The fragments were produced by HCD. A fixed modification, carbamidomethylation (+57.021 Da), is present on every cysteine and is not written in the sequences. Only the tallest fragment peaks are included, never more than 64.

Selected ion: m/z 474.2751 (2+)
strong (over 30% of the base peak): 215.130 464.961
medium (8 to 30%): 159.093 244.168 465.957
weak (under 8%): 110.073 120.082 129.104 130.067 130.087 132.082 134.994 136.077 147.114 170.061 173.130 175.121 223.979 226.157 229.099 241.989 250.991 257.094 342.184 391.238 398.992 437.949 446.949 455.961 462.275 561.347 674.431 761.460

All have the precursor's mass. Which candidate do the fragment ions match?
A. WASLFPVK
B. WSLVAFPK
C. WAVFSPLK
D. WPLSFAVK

B = WSLVAFPK.

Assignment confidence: 99%
What each peak is:
- 147.11: y1
- 244.17: y2
- 391.24: y3
- 462.28: y4
- 561.35: y5
- 674.43: y6
- 761.46: y7
- 129.10: y1-18
- 130.09: y1-17
- 226.16: y2-18
- 120.08: immonium F
- 159.09: immonium W